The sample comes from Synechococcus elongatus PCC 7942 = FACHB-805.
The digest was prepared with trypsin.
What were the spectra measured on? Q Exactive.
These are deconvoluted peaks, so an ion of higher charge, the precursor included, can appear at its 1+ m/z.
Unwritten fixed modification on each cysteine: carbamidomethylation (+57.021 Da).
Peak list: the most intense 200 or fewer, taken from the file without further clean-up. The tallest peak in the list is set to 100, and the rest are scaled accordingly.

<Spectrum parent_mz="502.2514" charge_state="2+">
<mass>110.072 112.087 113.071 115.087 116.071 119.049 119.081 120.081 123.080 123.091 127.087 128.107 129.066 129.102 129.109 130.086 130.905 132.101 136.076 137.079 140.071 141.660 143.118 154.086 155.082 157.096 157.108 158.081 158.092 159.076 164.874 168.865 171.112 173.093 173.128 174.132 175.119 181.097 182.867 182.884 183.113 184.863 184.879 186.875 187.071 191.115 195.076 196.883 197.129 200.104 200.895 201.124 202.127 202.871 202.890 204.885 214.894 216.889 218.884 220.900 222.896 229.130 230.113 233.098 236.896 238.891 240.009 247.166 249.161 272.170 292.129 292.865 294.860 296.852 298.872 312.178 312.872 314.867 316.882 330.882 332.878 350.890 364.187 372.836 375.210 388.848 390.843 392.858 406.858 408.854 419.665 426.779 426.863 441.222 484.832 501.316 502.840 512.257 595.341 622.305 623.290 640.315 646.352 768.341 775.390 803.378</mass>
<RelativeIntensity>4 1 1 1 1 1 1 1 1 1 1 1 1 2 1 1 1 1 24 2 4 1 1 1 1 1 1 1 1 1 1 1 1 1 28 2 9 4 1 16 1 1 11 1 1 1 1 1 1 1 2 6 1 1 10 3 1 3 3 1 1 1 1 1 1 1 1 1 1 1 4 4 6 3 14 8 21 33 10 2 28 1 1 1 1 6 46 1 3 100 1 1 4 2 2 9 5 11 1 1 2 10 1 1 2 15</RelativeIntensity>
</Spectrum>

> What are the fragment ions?
110.07	imm(H)
112.09	imm(R-NH3)
136.08	imm(Y)
137.08	imm(Y) isotope
157.11	y1-H2O
158.09	y1-NH3
173.13	a2
174.13	a2 isotope
175.12	y1
183.11	b2-H2O
201.12	b2
202.13	b2 isotope
312.18	y2
364.19	b3
441.22	y3
512.26	y4
622.31	y5-H2O
623.29	y5-NH3
640.32	y5
803.38	y6

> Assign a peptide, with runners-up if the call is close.
SLYQAEHR - 0.99